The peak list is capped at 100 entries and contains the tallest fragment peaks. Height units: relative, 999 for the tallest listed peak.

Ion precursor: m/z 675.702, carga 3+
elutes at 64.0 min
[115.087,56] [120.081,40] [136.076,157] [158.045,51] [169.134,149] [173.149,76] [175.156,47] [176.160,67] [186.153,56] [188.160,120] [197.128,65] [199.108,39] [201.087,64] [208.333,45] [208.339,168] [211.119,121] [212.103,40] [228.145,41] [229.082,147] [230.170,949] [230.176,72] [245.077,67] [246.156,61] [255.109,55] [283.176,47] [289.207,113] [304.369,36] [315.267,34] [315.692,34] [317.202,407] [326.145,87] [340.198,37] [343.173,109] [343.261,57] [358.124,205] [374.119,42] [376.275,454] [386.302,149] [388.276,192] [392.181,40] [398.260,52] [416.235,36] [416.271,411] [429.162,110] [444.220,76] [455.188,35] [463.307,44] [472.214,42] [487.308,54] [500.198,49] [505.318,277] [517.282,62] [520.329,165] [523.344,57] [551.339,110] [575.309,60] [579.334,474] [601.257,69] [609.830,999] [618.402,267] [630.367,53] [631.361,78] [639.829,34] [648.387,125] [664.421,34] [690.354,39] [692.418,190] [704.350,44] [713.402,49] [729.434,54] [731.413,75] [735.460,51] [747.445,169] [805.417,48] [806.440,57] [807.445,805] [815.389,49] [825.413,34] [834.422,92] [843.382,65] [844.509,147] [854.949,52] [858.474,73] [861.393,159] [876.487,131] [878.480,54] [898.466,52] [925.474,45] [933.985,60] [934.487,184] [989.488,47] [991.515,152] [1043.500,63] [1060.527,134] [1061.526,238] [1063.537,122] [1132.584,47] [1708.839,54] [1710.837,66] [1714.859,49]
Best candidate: (+229.16)-SVYIDARDEELEK(+229.16) 99%
Modifications: a TMT 6/10/11-plex tag on the N-terminus and a TMT 6/10/11-plex tag on K13 | Formula: C83[13C]8H147N19[15N]2O30 | Matched intensity: 59% | Bond coverage: 12 of 12 | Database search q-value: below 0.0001 | Organism: Homo sapiens | Measured neutral mass: 2024.084 Da | Residues whose order the peaks leave open: none
Fragment matches: 376.28: y1, 505.32: y2, 618.40: y3, 747.45: y4, 876.49: y5, 991.52: y6, 609.83: y8 2+, 805.42: y11 2+, 854.95: y12 2+, 317.20: b1, 416.27: b2, 579.33: b3, 692.42: b4, 807.45: b5, 878.48: b6, 575.31: b8 2+, 639.83: b9 2+, 704.35: b10 2+, 825.41: b12 2+, 487.31: y2-H2O, 729.43: y4-H2O, 858.47: y5-H2O, 398.26: b2-H2O, 1132.58: b8-NH3, 289.21: a1, 388.28: a2, 551.34: a3, 664.42: a4, 228.15: internal AR, 245.08: internal DE, 343.17: internal DAR, 374.12: internal DEE, 392.18: internal YID, 472.21: internal ARDE, 136.08: imm(Y), 230.17: tag ion

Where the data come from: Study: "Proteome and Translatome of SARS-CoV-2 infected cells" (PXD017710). Source organism: Homo sapiens. The sample: run type: fraction series; material: cells; fraction: 2. The digestion used trypsin. Run on Q Exactive HF, fragmented with HCD.